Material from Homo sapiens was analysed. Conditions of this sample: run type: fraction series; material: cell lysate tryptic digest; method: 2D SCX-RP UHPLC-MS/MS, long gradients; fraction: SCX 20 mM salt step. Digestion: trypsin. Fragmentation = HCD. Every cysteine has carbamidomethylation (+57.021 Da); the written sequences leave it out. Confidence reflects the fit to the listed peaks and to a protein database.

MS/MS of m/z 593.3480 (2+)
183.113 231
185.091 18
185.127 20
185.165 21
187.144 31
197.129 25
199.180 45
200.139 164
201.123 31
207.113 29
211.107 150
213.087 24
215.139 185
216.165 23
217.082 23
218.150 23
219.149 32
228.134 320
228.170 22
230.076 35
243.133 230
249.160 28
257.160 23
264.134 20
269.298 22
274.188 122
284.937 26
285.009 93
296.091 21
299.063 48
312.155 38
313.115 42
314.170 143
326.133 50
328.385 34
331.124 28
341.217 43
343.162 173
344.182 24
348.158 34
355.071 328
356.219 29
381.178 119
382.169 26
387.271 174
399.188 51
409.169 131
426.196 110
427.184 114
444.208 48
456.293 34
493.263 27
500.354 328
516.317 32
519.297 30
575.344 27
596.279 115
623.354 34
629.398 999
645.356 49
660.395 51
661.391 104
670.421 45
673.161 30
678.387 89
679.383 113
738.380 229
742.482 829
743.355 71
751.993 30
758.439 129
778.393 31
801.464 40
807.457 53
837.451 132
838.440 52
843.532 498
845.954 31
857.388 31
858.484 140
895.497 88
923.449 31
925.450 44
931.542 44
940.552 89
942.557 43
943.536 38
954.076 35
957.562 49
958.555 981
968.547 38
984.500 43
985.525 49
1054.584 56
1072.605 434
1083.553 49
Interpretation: LNDTIQ(deam)LLVR
ID confidence: 0.99
Mods: deamidation on Q6
Elemental formula: C52H92N14O17
Monoisotopic mass: 1184.6765 Da
Matched intensity: 61%
Bonds covered: 8 of 9
Protein's organism: Homo sapiens
Identified fragments: 187.144 -> internal-TI-CO; 197.129 -> internal-TI-H2O; 200.139 -> a2; 211.107 -> b2-NH3; 215.139 -> internal-TI; 217.082 -> internal-DT; 228.134 -> b2; 230.076 -> internal-ND; 243.133 -> internal-IQ(deam); 257.160 -> y2-NH3; 274.188 -> y2; 313.115 -> internal-NDT-H2O; 326.133 -> b3-NH3; 331.124 -> internal-NDT; 343.162 -> b3; 344.182 -> internal-TIQ(deam); 356.219 -> internal-IQ(deam)L; 387.271 -> y3; 426.196 -> b4-H2O; 427.184 -> b4-NH3; 444.208 -> b4; 500.354 -> y4; 629.398 -> y5; 742.482 -> y6; 843.532 -> y7; 940.552 -> y8-H2O; 958.555 -> y8; 1054.584 -> y9-H2O; 1072.605 -> y9